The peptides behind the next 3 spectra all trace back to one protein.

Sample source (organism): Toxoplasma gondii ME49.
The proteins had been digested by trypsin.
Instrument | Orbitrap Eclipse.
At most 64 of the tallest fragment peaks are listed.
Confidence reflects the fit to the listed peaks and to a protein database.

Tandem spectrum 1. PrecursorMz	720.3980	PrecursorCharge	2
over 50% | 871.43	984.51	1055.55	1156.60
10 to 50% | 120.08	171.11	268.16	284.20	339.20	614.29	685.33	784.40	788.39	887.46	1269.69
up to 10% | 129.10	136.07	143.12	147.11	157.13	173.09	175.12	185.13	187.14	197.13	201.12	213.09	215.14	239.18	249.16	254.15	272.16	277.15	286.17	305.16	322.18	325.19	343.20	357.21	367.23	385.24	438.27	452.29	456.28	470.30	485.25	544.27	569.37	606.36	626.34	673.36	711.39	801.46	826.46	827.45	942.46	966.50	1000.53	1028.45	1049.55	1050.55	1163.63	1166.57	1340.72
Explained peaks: [(175.12, "y1 +R"), (322.18, "y2 +F"), (485.25, "y3 +Y"), (614.29, "y4 +E"), (685.33, "y5 +A"), (784.40, "y6 +V"), (871.43, "y7 +S"), (984.51, "y8 +L"), (1055.55, "y9 +A"), (1156.60, "y10 +T"), (1269.69, "y11 +L"), (1340.72, "y12 +A"), (171.11, "b2 +VA"), (284.20, "b3 +L"), (385.24, "b4 +T"), (456.28, "b5 +A"), (569.37, "b6 +L"), (305.16, "y2-NH3"), (966.50, "y8-H2O"), (626.34, "y11-H2O(2+)"), (367.23, "b4-H2O"), (438.27, "b5-H2O"), (143.12, "a2"), (711.39, "prec-H2O(2+)"), (157.13, "int(AL-CO)"), (173.09, "int(TA)"), (185.13, "int(AL)"), (187.14, "int(LT-CO)"), (197.13, "int(LT-H2O)"), (201.12, "int(LS)"), (215.14, "int(LT)"), (254.15, "int(ALS-H2O)"), (268.16, "int(ALT-H2O)"), (272.16, "int(ALS)"), (286.17, "int(ALT)"), (357.21, "int(ALTA)"), (120.08, "imm(F)"), (136.07, "imm(Y)")]
Best match: VALTALSVAEYFR
Confidence: firm, 99%
Lower-ranked matches: none

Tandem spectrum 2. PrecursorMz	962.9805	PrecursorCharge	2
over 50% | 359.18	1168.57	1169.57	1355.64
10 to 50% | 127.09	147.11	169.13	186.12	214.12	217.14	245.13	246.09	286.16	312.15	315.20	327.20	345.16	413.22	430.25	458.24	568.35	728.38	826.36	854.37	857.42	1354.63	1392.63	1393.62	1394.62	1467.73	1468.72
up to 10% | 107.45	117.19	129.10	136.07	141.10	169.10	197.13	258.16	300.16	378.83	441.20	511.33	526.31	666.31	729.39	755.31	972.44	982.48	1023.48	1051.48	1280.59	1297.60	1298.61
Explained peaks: [(147.11, "y1 +K"), (315.20, "y3 +PA"), (511.33, "y5 +PV"), (568.35, "y6 +G"), (728.38, "y7 +C[Carbamidomethyl]"), (857.42, "y8 +E"), (972.44, "y9 +D"), (1168.57, "y11 +PV"), (1297.60, "y12 +E"), (1354.63, "y13 +G"), (1467.73, "y14 +I"), (245.13, "b2 +IM"), (359.18, "b3 +N"), (458.24, "b4 +V"), (129.10, "y1-H2O"), (1280.59, "y12-NH3"), (217.14, "a2"), (430.25, "a4"), (300.16, "int(IGE)"), (312.15, "int(PVD)"), (327.20, "int(NVI)"), (345.16, "int(MNV)"), (441.20, "int(EPVD)"), (1298.61, "y12 iso1")]
Best match: IMNVIGEPVDEC[Carbamidomethyl]GPVPAK
Confidence: firm, 99%
Lower-ranked matches: none

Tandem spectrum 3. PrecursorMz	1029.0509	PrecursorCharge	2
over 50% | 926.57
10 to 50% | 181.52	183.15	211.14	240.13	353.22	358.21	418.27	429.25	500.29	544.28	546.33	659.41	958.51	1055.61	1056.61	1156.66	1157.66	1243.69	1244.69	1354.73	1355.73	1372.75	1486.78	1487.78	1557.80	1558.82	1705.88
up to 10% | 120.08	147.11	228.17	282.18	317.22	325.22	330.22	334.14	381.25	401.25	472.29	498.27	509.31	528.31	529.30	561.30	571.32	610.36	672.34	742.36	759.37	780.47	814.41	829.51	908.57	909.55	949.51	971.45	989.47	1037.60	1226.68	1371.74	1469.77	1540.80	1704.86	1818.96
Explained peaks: [(147.11, "y1 +K"), (317.22, "y3 +GI"), (418.27, "y4 +T"), (546.33, "y5 +Q"), (659.41, "y6 +L"), (829.51, "y8 +GL"), (926.57, "y9 +P"), (1055.61, "y10 +E"), (528.31, "y10(2+)"), (1156.66, "y11 +T"), (1243.69, "y12 +S"), (1371.74, "y13 +Q"), (1486.78, "y14 +D"), (1557.80, "y15 +A"), (240.13, "b3 +AAP"), (353.22, "b4 +L"), (500.29, "b5 +F"), (571.32, "b6 +A"), (814.41, "b8 +DQ"), (529.30, "y5-NH3"), (1037.60, "y10-H2O"), (1354.73, "y13-NH3"), (1540.80, "y15-NH3"), (325.22, "a4"), (472.29, "a5"), (183.15, "int(PL-CO)"), (211.14, "int(PL)"), (282.18, "int(APL)"), (334.14, "int(FAD)"), (358.21, "int(PLF)"), (381.25, "int(PGLL)"), (429.25, "int(APLF)"), (509.31, "int(PGLLQ)"), (544.28, "int(PLFAD)"), (672.34, "int(PLFADQ)"), (120.08, "imm(F)"), (1056.61, "y10 iso1"), (1157.66, "y11 iso1"), (1244.69, "y12 iso1"), (1355.73, "y13-NH3 iso1")]
Best match: AAPLFADQSTEPGLLQTGIK
Confidence: firm, 99%
Lower-ranked matches: none

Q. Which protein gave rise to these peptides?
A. ATP synthase subunit beta (ATPB, A0A125YYY5).

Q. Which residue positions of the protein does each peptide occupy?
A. IMNVIGEPVDECGPVPAK (165-182), AAPLFADQSTEPGLLQTGIK (190-209), VALTALSVAEYFR (311-323).

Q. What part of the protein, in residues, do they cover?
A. Sequence coverage: 51/560 residues, 9%.